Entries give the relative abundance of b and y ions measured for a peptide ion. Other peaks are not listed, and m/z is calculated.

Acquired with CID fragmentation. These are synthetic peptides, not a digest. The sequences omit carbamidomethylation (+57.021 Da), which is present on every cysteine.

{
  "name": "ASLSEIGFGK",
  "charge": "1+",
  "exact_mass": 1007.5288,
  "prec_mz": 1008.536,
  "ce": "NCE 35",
  "mz": [351.203, 359.193, 408.224, 488.235, 521.308, 601.319, 650.351, 658.341, 737.383, 805.409, 850.467, 862.430, 937.499],
  "RelativeIntensity": [19, 2, 100, 9, 84, 8, 23, 9, 39, 16, 26, 10, 6],
  "assignment": ["y3", "b4", "y4", "b5", "y5", "b6", "y6", "b7", "y7", "b8", "y8", "b9", "y9"]
}

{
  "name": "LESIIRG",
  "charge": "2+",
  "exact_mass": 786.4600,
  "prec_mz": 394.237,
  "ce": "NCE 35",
  "mz": [232.140, 243.134, 330.166, 345.224, 356.721, 443.250, 458.309, 545.341, 674.383],
  "RelativeIntensity": [3, 52, 4, 9, 8, 2, 6, 100, 5],
  "assignment": ["y2", "b2", "b3", "y3", "b6^2+", "b4", "y4", "y5", "y6"]
}

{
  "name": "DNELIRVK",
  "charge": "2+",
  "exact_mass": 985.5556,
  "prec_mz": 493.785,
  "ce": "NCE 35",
  "mz": [147.113, 230.077, 246.181, 359.120, 371.198, 379.250, 402.282, 420.732, 436.272, 472.204, 515.366, 585.288, 628.450, 741.389, 757.493, 840.457],
  "RelativeIntensity": [2, 18, 4, 24, 6, 8, 36, 1, 100, 18, 45, 4, 44, 14, 20, 16],
  "assignment": ["y1", "b2", "y2", "b3", "b6^2+", "y6^2+", "y3", "b7^2+", "y7^2+", "b4", "y4", "b5", "y5", "b6", "y6", "b7"]
}

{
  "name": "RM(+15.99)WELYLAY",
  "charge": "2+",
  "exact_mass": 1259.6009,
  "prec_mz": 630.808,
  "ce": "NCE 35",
  "mz": [182.081, 253.118, 366.202, 448.210, 504.752, 529.266, 540.271, 732.350, 895.413, 1008.497, 1079.534],
  "RelativeIntensity": [1, 6, 2, 3, 25, 2, 100, 3, 7, 14, 7],
  "assignment": ["y1", "y2", "y3", "b6^2+", "b7^2+", "y4", "b8^2+", "b5", "b6", "b7", "b8"]
}

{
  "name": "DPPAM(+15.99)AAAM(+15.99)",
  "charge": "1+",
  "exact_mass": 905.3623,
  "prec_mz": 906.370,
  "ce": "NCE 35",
  "mz": [526.200, 528.212, 597.237, 599.249, 670.286, 694.290, 741.324, 791.343],
  "RelativeIntensity": [5, 8, 2, 18, 55, 27, 100, 20],
  "assignment": ["y5", "b5", "y6", "b6", "b7", "y7", "b8", "y8"]
}

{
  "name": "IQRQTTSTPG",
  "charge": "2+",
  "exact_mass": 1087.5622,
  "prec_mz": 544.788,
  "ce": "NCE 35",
  "mz": [173.092, 274.140, 361.172, 364.706, 398.251, 458.746, 462.219, 488.246, 507.272, 526.310, 563.267, 627.357, 728.405, 815.437, 847.427, 916.485],
  "RelativeIntensity": [29, 5, 2, 1, 2, 15, 4, 3, 12, 4, 2, 5, 8, 11, 6, 100],
  "assignment": ["y2", "y3", "y4", "b6^2+", "b3", "b8^2+", "y5", "y9^2+", "b9^2+", "b4", "y6", "b5", "b6", "b7", "y8", "b8"]
}

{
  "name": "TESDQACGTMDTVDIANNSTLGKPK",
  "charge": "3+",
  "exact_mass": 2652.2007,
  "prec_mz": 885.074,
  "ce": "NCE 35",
  "mz": [433.157, 515.288, 542.366, 561.215, 571.830, 629.344, 632.252, 643.414, 678.878, 729.402, 730.446, 786.915, 792.283, 844.489, 849.304, 852.435, 902.959, 931.470, 958.532, 1011.485, 1029.569, 1047.004, 1081.392, 1111.033, 1142.653, 1168.547, 1196.419, 1205.528, 1212.062, 1254.055, 1257.680, 1356.748, 1457.796],
  "RelativeIntensity": [3, 4, 2, 3, 6, 2, 7, 3, 1, 7, 4, 5, 7, 3, 9, 18, 8, 58, 3, 100, 7, 78, 2, 23, 4, 23, 2, 2, 81, 2, 3, 1, 2],
  "assignment": ["b4", "y10^2+", "y5", "b5", "y11^2+", "y12^2+", "b6", "y6", "y13^2+", "y14^2+", "y7", "y15^2+", "b7", "y8", "b8", "y16^2+", "y17^2+", "y18^2+", "y9", "y19^2+", "y10", "y20^2+", "b10", "y21^2+", "y11", "y22^2+", "b11", "b23^2+", "y23^2+", "b24^2+", "y12", "y13", "y14"]
}

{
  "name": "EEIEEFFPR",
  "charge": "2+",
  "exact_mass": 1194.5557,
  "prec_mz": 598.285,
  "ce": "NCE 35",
  "mz": [175.119, 259.092, 272.172, 372.177, 412.701, 419.240, 469.243, 501.219, 533.764, 566.309, 630.262, 695.351, 777.330, 824.394, 924.399, 937.478],
  "RelativeIntensity": [3, 16, 64, 13, 5, 100, 25, 5, 5, 65, 4, 44, 9, 38, 8, 18],
  "assignment": ["y1", "b2", "y2", "b3", "y6^2+", "y3", "y7^2+", "b4", "y8^2+", "y4", "b5", "y5", "b6", "y6", "b7", "y7"]
}

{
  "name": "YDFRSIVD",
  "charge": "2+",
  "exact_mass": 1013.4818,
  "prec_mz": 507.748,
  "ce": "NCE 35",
  "mz": [233.113, 279.098, 295.169, 368.703, 391.695, 426.166, 433.229, 441.229, 582.267, 589.330, 669.299, 736.399, 782.383, 851.426, 881.452],
  "RelativeIntensity": [30, 17, 1, 1, 12, 3, 6, 100, 10, 6, 2, 32, 80, 3, 52],
  "assignment": ["y2", "b2", "y5^2+", "y6^2+", "b6^2+", "b3", "y4", "b7^2+", "b4", "y5", "b5", "y6", "b6", "y7", "b7"]
}

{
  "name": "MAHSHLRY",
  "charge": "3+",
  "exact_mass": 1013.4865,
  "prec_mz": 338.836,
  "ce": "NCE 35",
  "mz": [203.085, 282.621, 294.666, 406.712, 417.214, 427.176, 442.230, 451.266, 588.325, 675.357],
  "RelativeIntensity": [6, 6, 5, 57, 2, 4, 100, 10, 3, 4],
  "assignment": ["b2", "b5^2+", "y4^2+", "y6^2+", "b7^2+", "b4", "y7^2+", "y3", "y4", "y5"]
}

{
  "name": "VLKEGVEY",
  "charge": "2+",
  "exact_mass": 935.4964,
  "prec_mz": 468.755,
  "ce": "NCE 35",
  "mz": [182.081, 213.160, 311.124, 341.255, 378.219, 410.192, 419.221, 527.319, 596.256, 626.387, 724.351, 755.430, 837.435],
  "RelativeIntensity": [20, 24, 5, 4, 13, 1, 1, 2, 8, 15, 100, 41, 12],
  "assignment": ["y1", "b2", "y2", "b3", "b7^2+", "y3", "y7^2+", "b5", "y5", "b6", "y6", "b7", "y7"]
}

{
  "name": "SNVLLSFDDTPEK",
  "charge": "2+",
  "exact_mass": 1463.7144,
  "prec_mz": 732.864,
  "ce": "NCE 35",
  "mz": [301.151, 373.208, 414.235, 474.256, 527.319, 589.283, 614.351, 632.327, 704.310, 761.419, 851.378, 876.446, 938.410, 991.473, 1051.494, 1092.521, 1164.578, 1263.647, 1318.616],
  "RelativeIntensity": [18, 20, 16, 11, 28, 5, 10, 4, 18, 3, 29, 3, 100, 7, 49, 20, 27, 4, 3],
  "assignment": ["b3", "y3", "b4", "y4", "b5", "y5", "b6", "y11^2+", "y6", "b7", "y7", "b8", "y8", "b9", "y9", "b10", "y10", "y11", "b12"]
}

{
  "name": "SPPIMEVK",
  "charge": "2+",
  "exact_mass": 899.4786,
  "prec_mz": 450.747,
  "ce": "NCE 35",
  "mz": [147.113, 185.092, 246.181, 282.145, 358.704, 375.224, 395.229, 407.231, 506.264, 526.269, 619.348, 655.312, 716.401, 754.380],
  "RelativeIntensity": [1, 23, 7, 2, 36, 9, 2, 19, 4, 1, 5, 7, 100, 5],
  "assignment": ["y1", "b2", "y2", "b3", "y6^2+", "y3", "b4", "y7^2+", "y4", "b5", "y5", "b6", "y6", "b7"]
}

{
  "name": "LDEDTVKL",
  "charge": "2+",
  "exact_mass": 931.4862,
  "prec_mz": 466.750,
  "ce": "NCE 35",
  "mz": [132.102, 229.118, 260.197, 288.174, 352.695, 358.161, 359.265, 401.203, 410.208, 460.313, 473.188, 574.235, 575.340, 673.304, 704.383, 801.399, 819.409],
  "RelativeIntensity": [2, 48, 27, 13, 4, 9, 10, 42, 5, 14, 4, 6, 25, 53, 100, 55, 37],
  "assignment": ["y1", "b2", "y2", "y5^2+", "y6^2+", "b3", "y3", "b7^2+", "y7^2+", "y4", "b4", "b5", "y5", "b6", "y6", "b7", "y7"]
}